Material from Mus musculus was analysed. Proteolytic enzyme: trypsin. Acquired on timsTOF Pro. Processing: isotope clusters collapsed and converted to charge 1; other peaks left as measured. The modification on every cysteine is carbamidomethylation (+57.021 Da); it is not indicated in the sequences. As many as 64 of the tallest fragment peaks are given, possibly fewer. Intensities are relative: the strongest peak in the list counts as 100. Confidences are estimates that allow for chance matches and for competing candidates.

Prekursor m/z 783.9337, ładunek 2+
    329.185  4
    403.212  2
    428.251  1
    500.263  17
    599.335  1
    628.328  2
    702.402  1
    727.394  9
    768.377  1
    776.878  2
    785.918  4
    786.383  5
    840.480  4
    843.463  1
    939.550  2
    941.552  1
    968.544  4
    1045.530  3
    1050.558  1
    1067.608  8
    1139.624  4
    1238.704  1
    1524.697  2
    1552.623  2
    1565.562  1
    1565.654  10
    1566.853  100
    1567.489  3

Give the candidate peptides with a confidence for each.
NK(hib)VAEVLQVPPMR [90%]

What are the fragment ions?
ion	m/z
b2+	329.185
y3+	403.212
b3+	428.251
y4+	500.263
y5+	599.335
b5+	628.328
b6+	727.394
b7+	840.480
y8+	939.550
b8+	968.544
y9-H2O+	1050.558
b9+	1067.608
y10+	1139.624
y11+	1238.704

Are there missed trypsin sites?
It has none.

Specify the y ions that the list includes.
y3, y4, y5, y8, y10 and y11.

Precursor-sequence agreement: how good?
From the calculated m/z, 783.9373, an error of -4.5 ppm follows.